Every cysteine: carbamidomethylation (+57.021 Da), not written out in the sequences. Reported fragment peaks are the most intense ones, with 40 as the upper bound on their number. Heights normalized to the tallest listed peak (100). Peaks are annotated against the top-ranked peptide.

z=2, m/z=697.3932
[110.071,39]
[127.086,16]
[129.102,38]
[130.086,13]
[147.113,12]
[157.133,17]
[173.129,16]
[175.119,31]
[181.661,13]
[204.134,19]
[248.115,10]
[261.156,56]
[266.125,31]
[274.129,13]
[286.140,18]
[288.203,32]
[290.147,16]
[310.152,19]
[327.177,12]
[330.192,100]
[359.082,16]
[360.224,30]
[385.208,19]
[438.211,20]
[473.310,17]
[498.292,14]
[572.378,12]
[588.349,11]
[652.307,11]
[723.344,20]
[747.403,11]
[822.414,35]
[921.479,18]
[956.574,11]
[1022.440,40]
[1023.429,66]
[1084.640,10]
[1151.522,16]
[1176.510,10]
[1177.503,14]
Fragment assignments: immonium H at 110.071, y1-H2O at 129.102, y1-NH3 at 130.086, y1 at 147.113, y2 at 204.134, y3 at 261.156, internal VDA at 286.140, b3 at 310.152, y4 at 360.224, internal VDAV at 385.208, b4 at 438.211, y5 at 473.310, y6 at 572.378, b6 at 652.307, b7 at 723.344, b8 at 822.414, b9 at 921.479, y10 at 956.574, y11 at 1084.640
Best match: ATHQVDAVVLVGGK, probability 99%
PTMs: none
Matched intensity: 45%
Backbone bonds with an ion: 10 of 13
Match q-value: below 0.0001
Protein match: Mannose-1-phosphate guanylyltransferase (manB, L7N6A5)
Position in protein: 2-15
Organism: Mycobacterium tuberculosis
Residues the ladder does not order: A1-H3, V5-D6

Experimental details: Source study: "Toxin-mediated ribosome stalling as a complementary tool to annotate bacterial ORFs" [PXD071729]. The sample was obtained from Mycobacterium tuberculosis H37Rv. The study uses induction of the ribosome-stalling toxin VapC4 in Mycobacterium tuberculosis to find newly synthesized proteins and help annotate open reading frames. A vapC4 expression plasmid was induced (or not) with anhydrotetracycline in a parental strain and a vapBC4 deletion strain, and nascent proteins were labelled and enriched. Proteolysis was carried out with trypsin. Instrument: Orbitrap Eclipse.